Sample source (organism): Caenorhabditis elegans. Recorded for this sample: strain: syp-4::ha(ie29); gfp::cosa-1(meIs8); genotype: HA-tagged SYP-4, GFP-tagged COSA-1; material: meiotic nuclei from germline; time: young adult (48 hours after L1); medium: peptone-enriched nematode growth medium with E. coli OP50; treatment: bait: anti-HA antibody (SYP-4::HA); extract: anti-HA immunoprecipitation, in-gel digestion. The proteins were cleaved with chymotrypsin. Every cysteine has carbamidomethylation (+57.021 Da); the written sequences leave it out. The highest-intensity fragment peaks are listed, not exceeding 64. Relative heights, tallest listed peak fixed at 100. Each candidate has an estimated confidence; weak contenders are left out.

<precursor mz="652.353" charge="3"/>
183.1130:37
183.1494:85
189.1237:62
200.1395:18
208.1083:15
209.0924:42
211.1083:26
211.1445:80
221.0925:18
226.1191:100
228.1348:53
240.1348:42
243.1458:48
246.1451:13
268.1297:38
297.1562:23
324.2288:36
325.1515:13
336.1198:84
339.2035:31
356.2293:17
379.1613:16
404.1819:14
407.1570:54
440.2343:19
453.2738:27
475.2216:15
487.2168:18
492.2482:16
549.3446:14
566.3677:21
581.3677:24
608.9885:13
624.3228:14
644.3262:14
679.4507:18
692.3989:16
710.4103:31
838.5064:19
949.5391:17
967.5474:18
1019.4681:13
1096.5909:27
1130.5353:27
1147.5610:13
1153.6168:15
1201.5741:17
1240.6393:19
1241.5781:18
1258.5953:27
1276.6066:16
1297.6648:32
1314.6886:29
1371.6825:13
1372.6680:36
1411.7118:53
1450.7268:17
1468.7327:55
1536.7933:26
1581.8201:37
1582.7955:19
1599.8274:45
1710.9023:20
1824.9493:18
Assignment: LNKPIIEKEKEEGSGNGL, 90%
Formula: C84H143N23O30; Bonds covered: 7 of 17; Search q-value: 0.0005; Measured neutral mass: 1954.037 Da; Stretches of unproven order: L1-N2, P4-I5, E9-N16, G17-L18
Assigned peaks: 189.1237 y2, 228.1348 b2, 1599.8274 y15, 1581.8201 y15-18, 1372.6680 y13-17, 324.2288 int PII, 339.2035 b3-17, 710.4103 int PIIEKE, 1130.5353 y11-17, 1258.5953 y12-18, 453.2738 int PIIE, 211.1083 b2-17, 581.3677 int PIIEK, 566.3677 b5, 1710.9023 y16-17, 1582.7955 y15-17, 200.1395 a2, 679.4507 b6, 1824.9493 y17-17, 487.2168 y6-17, 356.2293 b3, 1276.6066 y12, 549.3446 b5-17, 1371.6825 y13-18, 1019.4681 y10, 1147.5610 y11